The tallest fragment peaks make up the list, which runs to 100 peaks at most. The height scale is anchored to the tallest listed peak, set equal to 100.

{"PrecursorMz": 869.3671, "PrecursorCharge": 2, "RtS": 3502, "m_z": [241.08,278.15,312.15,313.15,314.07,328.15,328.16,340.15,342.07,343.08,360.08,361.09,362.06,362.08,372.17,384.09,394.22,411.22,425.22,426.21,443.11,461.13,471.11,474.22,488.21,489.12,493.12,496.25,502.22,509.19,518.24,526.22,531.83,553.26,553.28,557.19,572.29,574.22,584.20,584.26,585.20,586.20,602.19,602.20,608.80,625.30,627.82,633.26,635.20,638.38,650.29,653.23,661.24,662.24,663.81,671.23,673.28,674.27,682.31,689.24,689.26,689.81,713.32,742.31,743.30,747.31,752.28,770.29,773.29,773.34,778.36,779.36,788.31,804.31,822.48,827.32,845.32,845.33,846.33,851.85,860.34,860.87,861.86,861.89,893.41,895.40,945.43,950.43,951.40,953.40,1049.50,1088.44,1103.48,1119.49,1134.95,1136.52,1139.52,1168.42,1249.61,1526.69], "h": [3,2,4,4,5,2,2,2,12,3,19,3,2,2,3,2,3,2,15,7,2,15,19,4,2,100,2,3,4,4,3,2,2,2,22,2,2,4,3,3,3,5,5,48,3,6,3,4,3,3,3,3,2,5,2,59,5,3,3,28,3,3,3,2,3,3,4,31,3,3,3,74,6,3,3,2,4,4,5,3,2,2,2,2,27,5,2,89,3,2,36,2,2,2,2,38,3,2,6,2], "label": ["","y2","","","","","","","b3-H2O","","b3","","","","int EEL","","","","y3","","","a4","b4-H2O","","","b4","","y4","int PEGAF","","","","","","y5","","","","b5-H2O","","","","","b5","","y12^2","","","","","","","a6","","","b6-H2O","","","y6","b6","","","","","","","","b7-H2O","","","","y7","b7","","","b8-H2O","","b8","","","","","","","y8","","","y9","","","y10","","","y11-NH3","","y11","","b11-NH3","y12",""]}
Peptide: C(pyrocam)SEELSVGNPEGAFMK
P(correct): 70%
Other possibilities: other, probability 30%
Measured neutral mass: 1736.720 Da

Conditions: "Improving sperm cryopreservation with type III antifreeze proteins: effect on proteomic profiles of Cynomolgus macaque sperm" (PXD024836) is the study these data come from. The sample: organism: Macaca fascicularis; material: sperm. Digestion: trypsin. Instrument = timsTOF Pro.